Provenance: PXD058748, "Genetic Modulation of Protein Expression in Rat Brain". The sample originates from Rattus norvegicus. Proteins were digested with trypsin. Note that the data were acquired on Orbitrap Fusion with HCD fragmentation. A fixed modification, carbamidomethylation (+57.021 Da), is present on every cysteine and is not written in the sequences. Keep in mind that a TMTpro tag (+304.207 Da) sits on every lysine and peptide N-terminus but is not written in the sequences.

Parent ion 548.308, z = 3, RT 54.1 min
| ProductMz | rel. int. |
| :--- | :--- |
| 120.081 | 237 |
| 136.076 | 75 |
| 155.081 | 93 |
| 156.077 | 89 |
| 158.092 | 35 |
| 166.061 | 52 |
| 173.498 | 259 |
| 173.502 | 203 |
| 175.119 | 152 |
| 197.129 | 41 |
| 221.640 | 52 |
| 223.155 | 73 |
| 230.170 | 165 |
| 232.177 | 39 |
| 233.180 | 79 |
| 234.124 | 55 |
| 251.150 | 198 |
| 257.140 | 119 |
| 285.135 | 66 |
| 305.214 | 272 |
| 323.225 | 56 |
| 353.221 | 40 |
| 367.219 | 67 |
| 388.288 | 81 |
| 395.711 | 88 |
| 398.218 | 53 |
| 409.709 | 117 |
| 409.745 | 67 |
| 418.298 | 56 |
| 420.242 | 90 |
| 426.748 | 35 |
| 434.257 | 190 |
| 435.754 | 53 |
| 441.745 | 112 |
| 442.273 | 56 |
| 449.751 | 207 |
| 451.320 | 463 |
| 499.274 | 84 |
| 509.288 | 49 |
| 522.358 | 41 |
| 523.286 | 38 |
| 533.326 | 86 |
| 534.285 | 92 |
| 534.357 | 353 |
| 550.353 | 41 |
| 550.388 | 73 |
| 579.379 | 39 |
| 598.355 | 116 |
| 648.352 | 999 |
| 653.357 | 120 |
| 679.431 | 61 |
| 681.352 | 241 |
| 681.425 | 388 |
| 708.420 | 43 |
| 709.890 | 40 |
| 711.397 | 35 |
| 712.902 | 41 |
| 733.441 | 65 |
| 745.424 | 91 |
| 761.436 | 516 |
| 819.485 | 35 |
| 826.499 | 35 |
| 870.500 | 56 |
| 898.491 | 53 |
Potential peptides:
1) EVDLHFM[Oxidation]K, probability 99%
Mods: oxidation on M7
Molecular formula: C62[13C]14H121N13[15N]4O20S
Cleavages seen: 7 of 7
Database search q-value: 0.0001
Taxon: Rattus norvegicus
Order taken from the database: none
Ions assigned:
120.08 imm. F
305.21 tag ion
398.22 LHF internal
409.75 y4-CH4SO(2+)
434.26 b1
441.75 y4(2+)
449.75 b5(2+)
451.32 y1
523.29 b6(2+)
533.33 b2
534.36 y2-CH4SO
598.36 y2
648.35 b3
681.43 y3-CH4SO
733.44 a4
745.42 y3
761.44 b4
870.50 a5
898.49 b5